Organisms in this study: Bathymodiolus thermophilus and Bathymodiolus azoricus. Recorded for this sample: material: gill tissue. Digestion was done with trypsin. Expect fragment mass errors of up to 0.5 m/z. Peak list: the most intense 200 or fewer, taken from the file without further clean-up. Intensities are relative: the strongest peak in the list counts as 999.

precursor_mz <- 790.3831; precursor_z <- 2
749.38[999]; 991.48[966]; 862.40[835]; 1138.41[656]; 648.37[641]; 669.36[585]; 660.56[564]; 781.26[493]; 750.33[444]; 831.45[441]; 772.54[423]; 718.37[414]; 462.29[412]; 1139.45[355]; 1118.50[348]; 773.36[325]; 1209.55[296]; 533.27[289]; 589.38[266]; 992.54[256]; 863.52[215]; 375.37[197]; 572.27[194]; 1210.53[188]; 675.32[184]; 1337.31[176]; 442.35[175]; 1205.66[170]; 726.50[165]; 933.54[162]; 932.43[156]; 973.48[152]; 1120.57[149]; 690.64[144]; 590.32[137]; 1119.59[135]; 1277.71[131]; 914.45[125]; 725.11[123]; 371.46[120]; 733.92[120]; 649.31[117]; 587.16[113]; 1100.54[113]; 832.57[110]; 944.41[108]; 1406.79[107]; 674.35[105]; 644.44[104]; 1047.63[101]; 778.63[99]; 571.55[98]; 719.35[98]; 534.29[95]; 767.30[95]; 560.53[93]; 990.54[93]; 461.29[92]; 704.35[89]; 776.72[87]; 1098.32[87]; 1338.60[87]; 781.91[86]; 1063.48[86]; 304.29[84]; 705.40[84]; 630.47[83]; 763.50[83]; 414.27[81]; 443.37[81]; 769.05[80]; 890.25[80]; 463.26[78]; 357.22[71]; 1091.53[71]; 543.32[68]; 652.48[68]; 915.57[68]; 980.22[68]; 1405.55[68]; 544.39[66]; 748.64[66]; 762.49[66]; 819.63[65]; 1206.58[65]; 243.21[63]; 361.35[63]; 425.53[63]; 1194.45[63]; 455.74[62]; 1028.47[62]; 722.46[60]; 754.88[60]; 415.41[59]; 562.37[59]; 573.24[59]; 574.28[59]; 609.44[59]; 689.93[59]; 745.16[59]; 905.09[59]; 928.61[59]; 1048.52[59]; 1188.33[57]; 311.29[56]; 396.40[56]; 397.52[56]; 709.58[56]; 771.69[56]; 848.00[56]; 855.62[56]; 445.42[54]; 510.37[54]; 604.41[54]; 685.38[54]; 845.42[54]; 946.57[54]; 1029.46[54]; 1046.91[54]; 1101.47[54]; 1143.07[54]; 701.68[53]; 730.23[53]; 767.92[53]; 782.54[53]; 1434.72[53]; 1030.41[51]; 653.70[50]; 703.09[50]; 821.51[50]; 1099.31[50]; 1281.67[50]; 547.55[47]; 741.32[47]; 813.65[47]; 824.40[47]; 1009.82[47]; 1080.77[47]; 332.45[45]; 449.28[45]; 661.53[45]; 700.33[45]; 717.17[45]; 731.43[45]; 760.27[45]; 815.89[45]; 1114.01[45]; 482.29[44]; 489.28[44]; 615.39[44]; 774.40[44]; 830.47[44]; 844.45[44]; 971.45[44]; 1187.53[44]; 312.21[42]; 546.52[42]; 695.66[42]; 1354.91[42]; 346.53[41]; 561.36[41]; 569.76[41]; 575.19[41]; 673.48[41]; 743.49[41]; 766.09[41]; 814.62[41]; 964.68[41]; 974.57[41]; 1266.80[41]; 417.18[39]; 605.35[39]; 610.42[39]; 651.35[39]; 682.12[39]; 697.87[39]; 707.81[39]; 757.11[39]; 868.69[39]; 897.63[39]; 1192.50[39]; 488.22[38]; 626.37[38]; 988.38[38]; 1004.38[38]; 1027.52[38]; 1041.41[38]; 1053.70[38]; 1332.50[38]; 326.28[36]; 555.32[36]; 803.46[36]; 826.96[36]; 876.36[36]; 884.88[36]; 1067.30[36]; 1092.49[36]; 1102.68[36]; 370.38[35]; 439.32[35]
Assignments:
304.29 → y2 +ER
462.29 → y4 +SA
533.27 → y5 +A
648.37 → y6 +D
749.38 → y7 +T
862.40 → y8 +L
991.48 → y9 +E
1138.41 → y10 +F
1209.55 → y11 +A
669.36 → y12^2 +Q
733.92 → y13^2 +E
243.21 → b2 +IE
442.35 → b4 +QA
589.38 → b5 +F
718.37 → b6 +E
831.45 → b7 +L
932.43 → b8 +T
1047.63 → b9 +D
1118.50 → b10 +A
1205.66 → b11 +S
357.22 → y3-H2O
844.45 → y8-H2O
845.42 → y8-NH3
973.48 → y9-H2O
1120.57 → y10-H2O
572.27 → b5-NH3
700.33 → b6-H2O
914.45 → b8-H2O
1100.54 → b10-H2O
414.27 → a4
375.37 → y3 or y7^2
781.26 → precursor-H2O^2
463.26 → y4 isotope
534.29 → y5 isotope
573.24 → b5-NH3 isotope
590.32 → b5 isotope
649.31 → y6 isotope
719.35 → b6 isotope
750.33 → y7 isotope
832.57 → b7 isotope
863.52 → y8 isotope
974.57 → y9-H2O isotope
992.54 → y9 isotope
1048.52 → b9 isotope
1119.59 → b10 isotope
1139.45 → y10 isotope
1206.58 → b11 isotope
1210.53 → y11 isotope
Rank 1: IEQAFELTDASAER
Certainty: 99%
Modified residues: none; Calculated mass: 1578.7526 Da; Mass error: -0.6 ppm; Backbone bonds with an ion: 12 of 13; Observed mass: 1578.752 Da